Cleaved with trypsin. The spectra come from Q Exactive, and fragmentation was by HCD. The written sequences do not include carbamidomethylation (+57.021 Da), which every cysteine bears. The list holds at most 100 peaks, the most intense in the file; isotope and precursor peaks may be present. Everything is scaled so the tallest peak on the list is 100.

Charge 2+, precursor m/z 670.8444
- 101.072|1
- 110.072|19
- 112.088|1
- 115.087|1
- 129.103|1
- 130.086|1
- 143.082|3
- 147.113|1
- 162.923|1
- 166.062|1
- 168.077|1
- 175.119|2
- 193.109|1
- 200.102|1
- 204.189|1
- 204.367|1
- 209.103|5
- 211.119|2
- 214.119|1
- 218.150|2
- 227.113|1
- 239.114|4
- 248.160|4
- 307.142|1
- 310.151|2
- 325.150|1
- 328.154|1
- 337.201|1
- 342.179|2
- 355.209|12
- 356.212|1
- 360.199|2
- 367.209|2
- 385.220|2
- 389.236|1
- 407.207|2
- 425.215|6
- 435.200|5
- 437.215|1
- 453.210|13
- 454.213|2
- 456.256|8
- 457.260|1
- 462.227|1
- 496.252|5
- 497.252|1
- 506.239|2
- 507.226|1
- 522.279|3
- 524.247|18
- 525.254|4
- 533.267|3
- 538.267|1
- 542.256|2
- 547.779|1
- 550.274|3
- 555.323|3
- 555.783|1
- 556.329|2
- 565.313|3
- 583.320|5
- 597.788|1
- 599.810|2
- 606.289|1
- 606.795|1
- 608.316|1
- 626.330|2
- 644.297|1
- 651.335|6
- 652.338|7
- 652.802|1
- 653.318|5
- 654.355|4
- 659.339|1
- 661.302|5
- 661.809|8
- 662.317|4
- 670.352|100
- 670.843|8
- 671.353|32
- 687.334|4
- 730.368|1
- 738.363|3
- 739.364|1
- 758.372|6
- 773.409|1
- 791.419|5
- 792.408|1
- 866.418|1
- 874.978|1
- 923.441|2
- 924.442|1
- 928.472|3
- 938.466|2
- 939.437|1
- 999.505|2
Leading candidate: AAAQAHHAPTHTK (0.99)
PTMs: none | Elemental formula: C57H89N21O17 | Monoisotopic mass: 1339.6745 Da | Backbone bonds with an ion: 10 of 12 | Precursor neutral mass: 1339.674 Da | Stretches of unproven order: P9-T10
Fragment matches:
101.07	immonium Q
110.07	immonium H
115.09	a2
129.10	y1-H2O
130.09	y1-NH3
143.08	b2
147.11	y1
214.12	b3
248.16	y2
325.15	b4-NH3
342.18	b4
367.21	y3-H2O
385.22	y3
407.21	int. HAPT
437.22	int. PTHT
522.28	a6
538.27	b11-H2O^2
550.27	b6
555.78	y10-NH3^2
565.31	y5-H2O
583.32	y5
597.79	b12^2
599.81	y11^2
626.33	y12-H2O^2
654.36	y6
659.34	a7
670.84	precursor^2
687.33	b7
758.37	b8
773.41	y7-H2O
791.42	y7
928.47	y8
938.47	b10-H2O
939.44	b10-NH3
999.51	y9